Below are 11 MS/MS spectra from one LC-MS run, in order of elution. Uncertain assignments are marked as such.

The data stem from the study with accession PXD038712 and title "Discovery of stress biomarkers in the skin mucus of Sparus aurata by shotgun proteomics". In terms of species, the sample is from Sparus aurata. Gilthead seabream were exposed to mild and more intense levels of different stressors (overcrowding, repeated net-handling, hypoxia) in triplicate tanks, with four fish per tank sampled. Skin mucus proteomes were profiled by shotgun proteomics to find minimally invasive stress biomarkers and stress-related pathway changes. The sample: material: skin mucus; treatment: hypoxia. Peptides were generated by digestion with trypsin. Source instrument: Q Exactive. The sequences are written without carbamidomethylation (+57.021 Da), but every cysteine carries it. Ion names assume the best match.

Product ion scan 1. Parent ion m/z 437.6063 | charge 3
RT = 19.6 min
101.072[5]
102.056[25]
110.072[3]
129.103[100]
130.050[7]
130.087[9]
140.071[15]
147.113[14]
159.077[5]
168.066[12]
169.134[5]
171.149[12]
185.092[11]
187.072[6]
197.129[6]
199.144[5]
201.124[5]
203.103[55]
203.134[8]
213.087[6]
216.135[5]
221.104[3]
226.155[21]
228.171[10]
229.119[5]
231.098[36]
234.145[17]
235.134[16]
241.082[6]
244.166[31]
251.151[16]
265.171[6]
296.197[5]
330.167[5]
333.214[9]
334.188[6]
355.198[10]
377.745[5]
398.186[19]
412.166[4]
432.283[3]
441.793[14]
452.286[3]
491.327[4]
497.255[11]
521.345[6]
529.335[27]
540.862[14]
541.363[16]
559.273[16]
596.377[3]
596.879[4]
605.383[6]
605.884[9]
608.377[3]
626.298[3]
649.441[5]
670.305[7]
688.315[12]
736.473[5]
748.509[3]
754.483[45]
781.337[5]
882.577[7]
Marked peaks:
102.056	imm. E
129.103	y(1)-18
130.087	y(1)-17
147.113	y(1)
203.103	a(2)
213.087	b(2)-18
216.135	y(2)-18
231.098	b(2)
234.145	y(2)
265.171	y(5)^2
296.197	internal-PVV
330.167	b(3)
333.214	y(3)
377.745	y(7)^2
432.283	y(4)
441.793	y(8)^2
491.327	y(9)^2
521.345	internal-PKPVV
529.335	y(5)
540.862	y(10)^2
541.363	y(10)^2 iso1
596.377	y(11)-18^2
596.879	y(11)-18^2 iso1
605.383	y(11)^2
605.884	y(11)^2 iso1
608.377	internal-PKPVVS
736.473	y(7)-18
754.483	y(7)
882.577	y(8)
Hits:
#1 TEVVKPKPVVSK 99%
Taxon: Sparus aurata
Apparently also in the isolation window: LHM(+15.99)VEEGEEPK/3 at m/z 438.54, with y(2) 244.166, b(2) 251.151, b(3) 398.186, b(4) 497.255, y(5) 559.273, b(5) 626.298, y(6) 688.315

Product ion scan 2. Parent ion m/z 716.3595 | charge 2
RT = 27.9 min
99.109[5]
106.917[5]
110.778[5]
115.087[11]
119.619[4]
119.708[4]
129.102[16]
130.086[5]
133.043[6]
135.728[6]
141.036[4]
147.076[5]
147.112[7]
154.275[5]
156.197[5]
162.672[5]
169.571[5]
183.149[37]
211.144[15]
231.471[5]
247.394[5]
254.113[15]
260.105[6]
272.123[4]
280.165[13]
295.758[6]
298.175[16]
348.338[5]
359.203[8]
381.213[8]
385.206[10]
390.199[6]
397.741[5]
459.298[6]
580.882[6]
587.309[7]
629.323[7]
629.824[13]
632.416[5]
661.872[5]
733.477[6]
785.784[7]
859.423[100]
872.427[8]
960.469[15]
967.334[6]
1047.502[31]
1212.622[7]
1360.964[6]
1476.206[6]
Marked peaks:
129.102	y(1)-18
130.086	y(1)-17
147.112	y(1)
254.113	b(3)-18
272.123	b(3)
385.206	b(4)
390.199	y(3)
1047.502	y(9)
Hits:
#1 EAALQNTISNENK 90%
Taxon: Sparus aurata

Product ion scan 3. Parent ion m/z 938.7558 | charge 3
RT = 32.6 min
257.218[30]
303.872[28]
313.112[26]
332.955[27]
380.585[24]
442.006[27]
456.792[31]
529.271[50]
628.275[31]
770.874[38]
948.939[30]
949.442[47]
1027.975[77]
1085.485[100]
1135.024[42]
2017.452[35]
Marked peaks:
313.112	b(4)-18
529.271	y(4)
770.874	y(13)^2
948.939	y(17)^2
949.442	y(17)^2 iso1
1027.975	y(19)^2
1085.485	y(20)^2
1135.024	y(21)^2
Hits:
#1 GTDGSQVDASGPSDAQQNVADREPQER 60%
#2 other 40%

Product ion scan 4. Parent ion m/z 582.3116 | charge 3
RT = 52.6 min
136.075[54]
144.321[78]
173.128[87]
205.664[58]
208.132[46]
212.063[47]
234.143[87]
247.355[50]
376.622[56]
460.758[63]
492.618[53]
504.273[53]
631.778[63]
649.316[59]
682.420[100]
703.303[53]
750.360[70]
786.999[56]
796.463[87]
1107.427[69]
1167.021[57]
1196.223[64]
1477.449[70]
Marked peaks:
234.143	y(2)
649.316	y(6)
682.420	b(6)
750.360	y(7)
796.463	b(7)
Hits:
#1 ILRDALNQATSQAESK 90%
Taxon: Sparus aurata

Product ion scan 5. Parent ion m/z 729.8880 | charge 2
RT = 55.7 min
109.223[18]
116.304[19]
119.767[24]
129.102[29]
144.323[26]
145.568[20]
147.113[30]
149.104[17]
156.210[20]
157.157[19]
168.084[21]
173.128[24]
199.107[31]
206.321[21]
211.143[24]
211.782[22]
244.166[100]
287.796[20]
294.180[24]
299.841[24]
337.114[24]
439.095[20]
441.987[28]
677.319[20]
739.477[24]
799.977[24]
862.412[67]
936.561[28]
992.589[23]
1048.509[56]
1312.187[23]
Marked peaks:
129.102	y(1)-18
147.113	y(1)
211.143	b(2)
244.166	y(2)
294.180	b(3)-18
862.412	y(8)
1048.509	y(10)
Hits:
#1 IPTVSVSSEESVPK 90%
Taxon: Sparus aurata

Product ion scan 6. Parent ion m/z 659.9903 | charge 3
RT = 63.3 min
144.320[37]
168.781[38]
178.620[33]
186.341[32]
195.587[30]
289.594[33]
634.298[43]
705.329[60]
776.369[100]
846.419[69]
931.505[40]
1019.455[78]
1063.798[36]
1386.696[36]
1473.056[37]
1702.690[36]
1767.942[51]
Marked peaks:
634.298	y(5)
705.329	y(6)
776.369	y(7)
846.419	b(7)
1019.455	y(9)
Hits:
#1 QRFTGQQINEAACDLAR 90%

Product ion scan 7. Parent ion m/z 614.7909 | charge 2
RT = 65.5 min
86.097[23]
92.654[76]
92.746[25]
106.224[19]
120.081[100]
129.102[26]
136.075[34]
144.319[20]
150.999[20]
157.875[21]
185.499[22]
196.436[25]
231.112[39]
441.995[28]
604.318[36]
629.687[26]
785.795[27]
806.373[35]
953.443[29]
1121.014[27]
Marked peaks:
120.081	imm. F
129.102	y(1)-18
604.318	y(4)
806.373	y(6)
953.443	y(7)
Hits:
#1 QFFSDWRDK 90%
Taxon: Sparus aurata

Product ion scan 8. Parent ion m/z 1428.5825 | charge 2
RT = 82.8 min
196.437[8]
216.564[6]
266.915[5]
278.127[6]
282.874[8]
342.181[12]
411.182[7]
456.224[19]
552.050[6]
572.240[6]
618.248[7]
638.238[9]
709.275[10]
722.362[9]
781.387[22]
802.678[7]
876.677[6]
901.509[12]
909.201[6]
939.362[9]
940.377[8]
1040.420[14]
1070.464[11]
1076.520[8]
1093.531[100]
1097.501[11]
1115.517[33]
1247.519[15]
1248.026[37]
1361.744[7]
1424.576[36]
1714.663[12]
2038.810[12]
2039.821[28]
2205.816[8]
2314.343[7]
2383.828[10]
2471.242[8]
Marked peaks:
638.238	y(5)
709.275	y(6)
939.362	y(8)
1040.420	y(9)
1247.519	y(22)^2
1248.026	y(22)^2 iso1
1424.576	y(13)
2038.810	y(18)
2039.821	y(18) iso1
Hits:
#1 TTCPPFNPLDCEPGTETTEANGCCK 90%
Taxon: Sparus aurata

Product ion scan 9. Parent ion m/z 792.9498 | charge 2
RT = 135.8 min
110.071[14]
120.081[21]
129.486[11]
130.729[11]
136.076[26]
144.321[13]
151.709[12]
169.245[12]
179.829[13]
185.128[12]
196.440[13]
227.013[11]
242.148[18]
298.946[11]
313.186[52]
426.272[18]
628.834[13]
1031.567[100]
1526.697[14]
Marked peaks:
120.081	imm. F
185.128	b(2)
242.148	internal-LQ
313.186	b(3)
426.272	b(4)
1031.567	y(9)
Hits:
#1 ALQLQPSLPLAFMR 90%
Taxon: Sparus aurata

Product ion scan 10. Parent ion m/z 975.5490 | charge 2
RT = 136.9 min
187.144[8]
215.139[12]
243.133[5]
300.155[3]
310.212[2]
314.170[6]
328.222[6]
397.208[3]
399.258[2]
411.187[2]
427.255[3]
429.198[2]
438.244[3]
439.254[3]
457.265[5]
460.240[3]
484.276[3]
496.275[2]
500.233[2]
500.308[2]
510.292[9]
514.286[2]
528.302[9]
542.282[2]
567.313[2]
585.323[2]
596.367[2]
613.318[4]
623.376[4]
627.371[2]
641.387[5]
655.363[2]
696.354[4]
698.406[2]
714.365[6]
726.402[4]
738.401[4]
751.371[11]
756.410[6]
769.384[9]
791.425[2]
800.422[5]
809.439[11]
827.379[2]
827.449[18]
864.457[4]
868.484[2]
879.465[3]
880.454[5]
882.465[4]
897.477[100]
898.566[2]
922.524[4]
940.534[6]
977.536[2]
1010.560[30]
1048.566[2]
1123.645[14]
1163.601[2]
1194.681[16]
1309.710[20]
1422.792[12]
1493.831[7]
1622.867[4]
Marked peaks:
187.144	a(2)
215.139	b(2)
243.133	internal-LE
300.155	internal-ALD
310.212	b(3)-18
314.170	internal-LEA
328.222	b(3)
427.255	internal-LLEA
429.198	internal-EALD
438.244	internal-PPSR
439.254	b(4)-18
457.265	b(4)
460.240	y(4)
500.308	a(5)
510.292	b(5)-18
528.302	b(5)
623.376	b(6)-18
641.387	b(6)
655.363	y(12)^2
738.401	b(7)-18
756.410	b(7)
800.422	y(7)
809.439	b(8)-18
827.449	b(8)
868.484	y(16)^2
879.465	y(8)-18
880.454	y(8)-17
897.477	y(8)
922.524	b(9)-18
940.534	b(9)
1010.560	y(9)
1123.645	y(10)
1194.681	y(11)
1309.710	y(12)
1422.792	y(13)
1493.831	y(14)
1622.867	y(15)
Hits:
#1 TLLEALDAILPPSRPTDK 90%

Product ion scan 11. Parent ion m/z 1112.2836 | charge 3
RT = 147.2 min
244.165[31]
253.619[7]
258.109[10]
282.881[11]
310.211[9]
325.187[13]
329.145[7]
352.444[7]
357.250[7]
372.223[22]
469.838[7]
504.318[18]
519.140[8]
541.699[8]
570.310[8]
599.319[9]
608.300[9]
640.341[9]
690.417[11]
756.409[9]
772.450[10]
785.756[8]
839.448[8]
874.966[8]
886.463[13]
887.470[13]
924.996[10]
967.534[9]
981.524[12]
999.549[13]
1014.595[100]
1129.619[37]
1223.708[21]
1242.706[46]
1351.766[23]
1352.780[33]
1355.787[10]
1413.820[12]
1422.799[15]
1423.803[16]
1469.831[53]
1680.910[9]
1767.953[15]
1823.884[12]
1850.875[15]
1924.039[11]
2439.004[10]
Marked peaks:
244.165	y(2)
258.109	internal-QE
325.187	internal-PNL
329.145	internal-AQE
357.250	y(3)
504.318	y(4)
690.417	y(6)
874.966	b(17)-18^2
924.996	b(18)-17^2
981.524	b(20)-18^2
1014.595	y(9)
1129.619	y(10)
1223.708	b(12)
1242.706	y(11)
1351.766	b(13)
1352.780	b(13) iso1
1355.787	y(12)
1422.799	b(14)
1423.803	b(14) iso1
1469.831	y(14)
1767.953	y(17)-17
Hits:
#1 GLIDGTNGLRLLQAQESVGGILDPNLSVFLPK 90%
Taxon: Sparus aurata